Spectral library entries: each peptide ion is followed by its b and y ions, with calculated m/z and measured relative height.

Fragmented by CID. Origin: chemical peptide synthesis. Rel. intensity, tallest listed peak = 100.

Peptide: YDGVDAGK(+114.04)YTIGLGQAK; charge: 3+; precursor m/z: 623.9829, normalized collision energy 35
218.150; 1.00 (y2)
258.661; 1.00 (y5++)
279.098; 13.00 (b2)
336.119; 5.00 (b3)
343.713; 5.00 (y7++)
346.208; 1.00 (y3)
394.237; 5.00 (y8++)
403.230; 28.00 (y4)
435.187; 10.00 (b4)
460.709; 1.00 (b8++)
475.769; 5.00 (y9++)
516.314; 18.99 (y5)
542.241; 16.00 (b9++)
550.214; 10.00 (b5)
573.336; 100.00 (y6)
592.765; 12.00 (b10++)
596.838; 4.00 (y10++)
649.307; 20.00 (b11++)
660.867; 13.00 (y12++)
677.817; 11.00 (b12++)
678.273; 10.00 (b7)
686.420; 23.00 (y7)
718.381; 36.01 (y13++)
734.359; 16.00 (b13++)
762.870; 3.00 (b14++)
767.915; 6.00 (y14++)
787.467; 29.00 (y8)
796.426; 41.99 (y15++)
826.899; 3.00 (b15++)
853.939; 15.00 (y16++)
862.418; 6.00 (b16++)
920.411; 5.00 (b8)
950.531; 5.00 (y9)
1083.474; 3.00 (b9)
1184.522; 4.00 (b10)

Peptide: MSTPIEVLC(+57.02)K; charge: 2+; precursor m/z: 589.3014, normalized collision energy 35
219.080; 7.00 (b2)
307.143; 5.00 (y2)
320.127; 9.00 (b3)
381.215; 1.00 (y6++)
420.228; 12.00 (y3)
429.741; 26.00 (y7++)
480.265; 60.01 (y8++)
519.296; 10.00 (y4)
523.781; 2.00 (y9++)
530.264; 2.00 (b5)
648.339; 11.00 (y5)
659.307; 2.00 (b6)
758.375; 2.00 (b7)
761.423; 5.00 (y6)
858.475; 100.00 (y7)
959.523; 23.00 (y8)
1031.490; 3.00 (b9)
1046.555; 13.00 (y9)

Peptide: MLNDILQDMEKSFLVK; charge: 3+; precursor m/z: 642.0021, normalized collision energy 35
245.132; 4.00 (b2)
359.175; 1.00 (b3)
474.202; 2.00 (b4)
491.276; 1.00 (y8++)
506.334; 2.00 (y4)
548.789; 2.00 (y9++)
587.286; 3.00 (b5)
593.366; 1.00 (y5)
612.818; 5.00 (y10++)
669.360; 20.00 (y11++)
725.902; 9.00 (y12++)
783.416; 14.00 (y13++)
840.437; 100.00 (y14++)
850.503; 3.00 (y7)
889.447; 2.00 (b15++)
896.979; 25.00 (y15++)

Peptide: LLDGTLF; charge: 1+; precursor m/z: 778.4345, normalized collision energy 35
279.170; 2.47 (y2)
342.202; 8.64 (b3)
380.218; 1.23 (y3)
399.224; 1.23 (b4)
437.239; 9.88 (y4)
500.271; 51.86 (b5)
552.266; 12.35 (y5)
613.356; 100.00 (b6)
665.350; 2.47 (y6)

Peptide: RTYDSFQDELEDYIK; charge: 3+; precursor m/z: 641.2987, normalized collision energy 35
260.197; 4.00 (y2)
385.677; 6.00 (b6++)
390.711; 3.00 (y6++)
421.219; 2.00 (b3)
423.260; 6.00 (y3)
449.706; 18.99 (b7++)
455.232; 3.00 (y7++)
507.220; 16.00 (b8++)
512.745; 14.00 (y8++)
536.246; 7.00 (b4)
538.287; 24.00 (y4)
571.741; 56.01 (b9++)
576.775; 36.01 (y9++)
623.278; 42.99 (b5)
628.283; 77.00 (b10++)
650.309; 3.00 (y10++)
667.330; 60.01 (y5)
692.804; 30.00 (b11++)
693.825; 5.00 (y11++)
750.318; 14.00 (b12++)
751.338; 2.00 (y12++)
770.347; 30.00 (b6)
780.414; 47.00 (y6)
831.850; 33.01 (b13++)
832.870; 6.00 (y13++)
888.392; 100.00 (b14++)
898.405; 17.00 (b7)
909.456; 13.00 (y7)
1013.432; 5.00 (b8)
1024.483; 31.01 (y8)
1142.475; 8.00 (b9)
1152.542; 6.00 (y9)

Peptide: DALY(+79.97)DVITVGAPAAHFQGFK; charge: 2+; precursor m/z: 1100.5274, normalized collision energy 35
543.185; 3.00 (b4)
626.330; 4.00 (y5)
658.212; 5.00 (b5)
665.849; 1.00 (y13++)
757.280; 15.00 (b6)
763.389; 4.00 (y6)
771.925; 2.00 (y15++)
787.866; 1.00 (b15++)
829.438; 1.00 (y16++)
834.426; 4.00 (y7)
861.400; 1.00 (b16++)
870.365; 8.00 (b7)
905.463; 2.00 (y8)
925.430; 2.00 (b17++)
950.953; 3.00 (y17++)
953.940; 9.00 (b18++)
971.412; 9.00 (b8)
1002.516; 49.00 (y9)
1007.495; 4.00 (y18++)
1027.475; 2.00 (b19++)
1043.014; 13.00 (y19++)
1070.481; 6.00 (b9)
1073.553; 21.00 (y10)
1127.502; 8.00 (b10)
1130.574; 100.00 (y11)
1198.539; 4.00 (b11)
1229.643; 18.01 (y12)
1330.690; 31.01 (y13)
1443.774; 10.00 (y14)
1542.843; 3.00 (y15)
1574.725; 3.00 (b15)
1657.870; 2.00 (y16)
1721.793; 1.00 (b16)
1849.852; 1.00 (b17)

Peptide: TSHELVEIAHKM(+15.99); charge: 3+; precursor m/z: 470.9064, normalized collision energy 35
166.053; 8.00 (y1)
189.087; 12.00 (b2)
216.107; 12.00 (y3++)
251.626; 24.00 (y4++)
294.148; 19.99 (y2)
308.168; 59.99 (y5++)
326.146; 12.00 (b3)
334.174; 8.00 (b6++)
372.689; 19.99 (y6++)
398.695; 16.00 (b7++)
422.223; 16.00 (y7++)
431.207; 79.97 (y3)
455.188; 39.99 (b4)
478.765; 12.00 (y8++)
502.244; 100.00 (y4)
543.287; 35.99 (y9++)
559.285; 16.00 (b10++)
568.273; 31.99 (b5)
611.816; 96.00 (y10++)
615.328; 52.00 (y5)
623.333; 43.98 (b11++)
655.332; 24.00 (y11++)
667.341; 31.99 (b6)
744.371; 24.00 (y6)
796.384; 63.99 (b7)
909.468; 8.00 (b8)

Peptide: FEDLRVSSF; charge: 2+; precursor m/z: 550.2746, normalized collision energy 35
166.086; 11.00 (y1)
253.118; 26.00 (y2)
277.118; 37.99 (b2)
340.150; 8.00 (y3)
392.145; 14.00 (b3)
424.219; 3.00 (b7++)
439.219; 10.00 (y4)
467.735; 17.00 (b8++)
476.740; 14.00 (y8++)
505.229; 5.00 (b4)
595.320; 18.99 (y5)
661.330; 23.00 (b5)
708.404; 14.00 (y6)
760.399; 22.00 (b6)
823.431; 100.00 (y7)
847.431; 38.99 (b7)
934.463; 29.00 (b8)
952.473; 7.00 (y8)

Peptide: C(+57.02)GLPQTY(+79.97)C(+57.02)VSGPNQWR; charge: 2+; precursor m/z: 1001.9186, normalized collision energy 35
331.143; 1.00 (b3)
361.198; 2.00 (y2)
489.257; 2.00 (y3)
552.256; 2.00 (y9++)
556.255; 1.00 (b5)
603.300; 3.00 (y4)
700.353; 15.00 (y5)
757.374; 18.01 (y6)
788.324; 1.00 (y12++)
836.851; 100.00 (y13++)
844.406; 21.00 (y7)
893.393; 6.00 (y14++)
900.332; 3.00 (b7)
921.903; 2.00 (y15++)
943.474; 5.00 (y8)
1060.363; 1.00 (b8)
1103.505; 9.00 (y9)
1159.431; 6.00 (b9)
1246.463; 4.00 (b10)
1303.485; 1.00 (b11)
1346.535; 5.00 (y10)
1447.582; 7.00 (y11)
1642.639; 1.00 (b14)
1672.694; 5.00 (y13)
1828.718; 2.00 (b15)

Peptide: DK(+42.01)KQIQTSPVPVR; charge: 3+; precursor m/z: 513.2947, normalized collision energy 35
175.119; 1.00 (y1)
284.184; 18.99 (y5++)
286.140; 5.00 (b2)
327.700; 9.00 (y6++)
371.240; 15.00 (y3)
378.224; 27.00 (y7++)
392.222; 23.00 (b6++)
414.235; 3.00 (b3)
442.253; 2.00 (y8++)
442.745; 14.00 (b7++)
470.309; 3.00 (y4)
486.261; 72.02 (b8++)
498.795; 1.00 (y9++)
542.293; 1.00 (b4)
567.361; 100.00 (y5)
584.322; 5.00 (b10++)
626.872; 14.00 (y11++)
632.848; 1.00 (b11++)
654.393; 15.00 (y6)
655.377; 9.00 (b5)
682.383; 10.00 (b12++)
755.441; 22.00 (y7)
783.436; 11.00 (b6)
884.484; 3.00 (b7)
971.516; 7.00 (b8)

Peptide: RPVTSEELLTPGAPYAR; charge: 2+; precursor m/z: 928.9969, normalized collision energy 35
506.272; 26.32 (y4)
513.285; 5.26 (b9++)
529.803; 5.26 (y10++)
541.309; 5.26 (b5)
563.809; 5.26 (b10++)
577.309; 15.78 (y5)
612.335; 5.26 (b11++)
634.331; 10.53 (y6)
640.846; 5.26 (b12++)
670.352; 36.84 (b6)
702.362; 5.26 (y13++)
731.383; 84.23 (y7)
752.886; 5.26 (y14++)
799.394; 52.64 (b7)
832.431; 36.84 (y8)
841.941; 5.26 (b16++)
912.479; 78.96 (b8)
945.515; 21.06 (y9)
1025.563; 36.84 (b9)
1058.599; 100.00 (y10)
1126.610; 47.36 (b10)
1187.642; 52.64 (y11)
1280.684; 15.78 (b12)
1316.684; 15.78 (y12)
1351.722; 68.41 (b13)
1403.717; 10.53 (y13)
1504.764; 10.53 (y14)
1603.833; 21.06 (y15)
1682.875; 21.06 (b16)
1700.885; 47.36 (y16)

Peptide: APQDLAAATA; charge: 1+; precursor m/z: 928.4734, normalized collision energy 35
412.183; 3.00 (b4)
525.267; 11.00 (b5)
596.304; 28.00 (b6)
632.325; 2.00 (y7)
667.341; 33.01 (b7)
738.378; 100.00 (b8)
760.384; 3.00 (y8)
839.426; 46.00 (b9)
857.436; 3.00 (y9)

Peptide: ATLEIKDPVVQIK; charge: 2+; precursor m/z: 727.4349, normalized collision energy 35
260.197; 5.00 (y2)
286.176; 1.00 (b3)
328.703; 1.00 (b6++)
388.255; 6.00 (y3)
415.219; 18.01 (b4)
463.787; 2.00 (y8++)
484.277; 2.00 (b9++)
487.324; 10.00 (y4)
520.329; 4.00 (y9++)
528.303; 11.00 (b5)
533.811; 3.00 (b10++)
584.850; 3.00 (y10++)
586.392; 1.00 (y5)
597.840; 5.00 (b11++)
641.392; 24.00 (y11++)
654.382; 3.00 (b12++)
656.398; 4.00 (b6)
683.445; 100.00 (y6)
691.916; 6.00 (y12++)
771.425; 52.98 (b7)
798.472; 52.98 (y7)
868.477; 1.00 (b8)
926.567; 52.98 (y8)
967.546; 12.00 (b9)
1039.651; 27.00 (y9)
1066.614; 15.00 (b10)
1168.694; 7.00 (y10)
1194.673; 12.00 (b11)
1281.778; 1.00 (y11)
1307.757; 7.00 (b12)

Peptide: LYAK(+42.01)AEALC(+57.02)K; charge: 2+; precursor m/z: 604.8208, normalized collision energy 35
277.155; 30.00 (b2)
307.143; 21.00 (y2)
348.192; 12.00 (b3)
359.692; 1.00 (b6++)
395.211; 2.00 (b7++)
420.228; 16.00 (y3)
431.229; 4.00 (y7++)
451.753; 2.00 (b8++)
466.747; 58.01 (y8++)
491.265; 52.00 (y4)
518.297; 28.00 (b4)
531.768; 4.00 (b9++)
548.279; 33.01 (y9++)
589.334; 20.00 (b5)
620.307; 31.01 (y5)
691.344; 77.00 (y6)
718.377; 12.00 (b6)
789.414; 15.00 (b7)
861.450; 37.01 (y7)
902.498; 17.00 (b8)
932.487; 100.00 (y8)
1062.529; 30.00 (b9)
1095.550; 3.00 (y9)